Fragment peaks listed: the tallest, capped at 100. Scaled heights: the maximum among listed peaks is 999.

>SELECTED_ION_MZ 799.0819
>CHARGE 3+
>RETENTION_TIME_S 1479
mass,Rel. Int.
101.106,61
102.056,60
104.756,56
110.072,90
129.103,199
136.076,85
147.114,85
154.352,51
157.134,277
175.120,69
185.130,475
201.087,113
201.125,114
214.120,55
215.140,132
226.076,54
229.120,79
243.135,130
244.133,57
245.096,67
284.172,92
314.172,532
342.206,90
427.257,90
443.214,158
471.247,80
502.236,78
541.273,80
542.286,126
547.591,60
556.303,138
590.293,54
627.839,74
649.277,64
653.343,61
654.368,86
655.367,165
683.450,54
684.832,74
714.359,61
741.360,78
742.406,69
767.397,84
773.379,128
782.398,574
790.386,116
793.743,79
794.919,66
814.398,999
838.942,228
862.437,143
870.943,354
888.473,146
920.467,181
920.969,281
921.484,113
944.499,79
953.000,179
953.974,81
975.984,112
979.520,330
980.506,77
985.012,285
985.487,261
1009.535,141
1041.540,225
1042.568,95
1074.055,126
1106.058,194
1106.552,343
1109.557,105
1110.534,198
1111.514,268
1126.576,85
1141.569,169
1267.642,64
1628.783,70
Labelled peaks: y1 +K (147.11), y2 +H (284.17), y4 +QE (541.27), y5 +I (654.37), y8 +PEV (979.52), y9 +M(+15.99) (1126.58), y10^2+ +K (627.84), y13^2+ +PM(+15.99)E (814.40), y14^2+ +L (870.94), y15^2+ +V (920.47), y16^2+ +E (985.01), y17^2+ +L (1041.54), y18^2+ +E (1106.06), b2 +IA (185.13), b3 +E (314.17), b4 +L (427.26), b5 +E (556.30), b6 +V (655.37), b10 (1141.57), y1-H2O (129.10), y9-NH3 (1109.56), y13-CH4SO^2+ (782.40), y14-CH4SO^2+ (838.94), y15-CH4SO^2+ (888.47), y16-CH4SO^2+ (953.00), y16-H2O^2+ (975.98), y17-CH4SO^2+ (1009.54), y18-CH4SO^2+ (1074.06), b15-H2O^2+ (862.44), a2 (157.13), AE internal (201.09), EV-CO internal (201.13), EL-CO internal (215.14), EV internal (229.12), EL internal (243.14), PM(+15.99) internal (245.10), LEV internal (342.21), AELE internal (443.21), ELEV internal (471.25), PM(+15.99)EK internal (502.24), Imm-K (101.11), Imm-E (102.06), Imm-H (110.07), y15^2+ iso1 (920.97), y18^2+ iso1 (1106.55)
Ranking:
* IAELEVLPM(+15.99)EKM(+15.99)PEVIQEHK (high, 99%)
Modified residues: oxidation on M9 and oxidation on M12 | Calculated mass: 2394.2175 Da | Precursor error: +2.7 ppm | Bond coverage: 13 of 19 | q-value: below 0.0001 | Precursor neutral mass: 2394.224 Da | Stretches of unproven order: I1-A2, P8-E10, P13-V15, Q17-E18

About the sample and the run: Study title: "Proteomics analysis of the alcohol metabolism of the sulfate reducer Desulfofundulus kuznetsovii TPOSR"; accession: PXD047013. In terms of species, the sample is from Desulfofundulus sp. TPOSR. Recorded for this sample: strain: TPOSR (DSM 110707); genome: GCF_011393055.1; material: cells; treatment: lactate (20 mM) as electron donor; time: mid-exponential phase. Digestion protease: trypsin. Spectra were recorded on Orbitrap Exploris 480 using HCD fragmentation.